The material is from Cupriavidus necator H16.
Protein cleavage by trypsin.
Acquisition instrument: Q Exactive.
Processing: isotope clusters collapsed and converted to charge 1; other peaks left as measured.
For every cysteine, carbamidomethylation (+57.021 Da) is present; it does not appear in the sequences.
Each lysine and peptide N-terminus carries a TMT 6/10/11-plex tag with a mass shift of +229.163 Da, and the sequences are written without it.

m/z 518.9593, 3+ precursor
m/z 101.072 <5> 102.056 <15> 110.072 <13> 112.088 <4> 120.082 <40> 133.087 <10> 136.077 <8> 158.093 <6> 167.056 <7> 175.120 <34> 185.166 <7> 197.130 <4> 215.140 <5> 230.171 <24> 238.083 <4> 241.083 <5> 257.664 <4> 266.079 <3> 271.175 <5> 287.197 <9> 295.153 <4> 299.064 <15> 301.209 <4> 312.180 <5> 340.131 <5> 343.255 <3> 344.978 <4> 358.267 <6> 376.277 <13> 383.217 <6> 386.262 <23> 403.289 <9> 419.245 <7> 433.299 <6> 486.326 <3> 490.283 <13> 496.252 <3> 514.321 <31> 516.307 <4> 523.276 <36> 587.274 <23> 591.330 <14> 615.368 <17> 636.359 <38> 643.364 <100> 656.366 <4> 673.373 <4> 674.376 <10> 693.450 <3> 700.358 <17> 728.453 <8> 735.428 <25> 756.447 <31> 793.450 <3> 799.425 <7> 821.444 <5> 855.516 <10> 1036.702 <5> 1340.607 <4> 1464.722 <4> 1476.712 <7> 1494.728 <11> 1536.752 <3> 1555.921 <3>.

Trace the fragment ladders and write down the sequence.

Precursor m/z = 518.9593, charge = 3+, neutral mass = 1553.856 Da.

y ladder, starting at 19.018 for water plus a proton, read from the C-terminus:
y1 175.120: +156.102 = R
y2 312.180: +137.060 = H
y3 383.217: +71.037 = A
y5 587.274: +204.057 = maybe G + M(+15.99); order not shown
y6 700.358: +113.084 = L/I
y7 799.425: +99.067 = V
Gap from the last y ion to MH+: 755.44 = a gap, not read here

b ladder as read from the N-terminus, with a proton (1.007) as the base:
b1 287.197: +286.190 = G with the terminal +229.16
b2 386.262: +99.065 = V
b3 514.321: +128.059 = Q
b4 643.364: +129.043 = E
b5 756.447: +113.083 = L/I
b6 855.516: +99.069 = V

So far the sequence reads GVQELVL<gap 204.057>AHR, with masses in place of the unread parts. Mass does not tell L from I, so L stands for either.

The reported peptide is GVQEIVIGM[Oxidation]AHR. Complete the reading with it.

GM[Oxidation] accounts for the 204.057 gap (calc. 204.057).
The whole peptide comes to 1553.855 Da, against 1553.856 measured.

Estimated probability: 99%
Assigned peaks: {"imm. Q": 101.072, "imm. E": 102.056, "imm. H": 110.072, "imm. R-NH3": 112.088, "y1-NH3": 158.093, "y1": 175.120, "tag ion": 230.171, "b1": 287.197, "y2-NH3": 295.153, "y2": 312.180, "a2": 358.267, "y3": 383.217, "b2": 386.262, "a3": 486.326, "b3": 514.321, "y5-CH4SO": 523.276, "y5": 587.274, "a4": 615.368, "y6-CH4SO": 636.359, "b4": 643.364, "y6": 700.358, "a5": 728.453, "y7-CH4SO": 735.428, "b5": 756.447, "y7": 799.425, "b6": 855.516}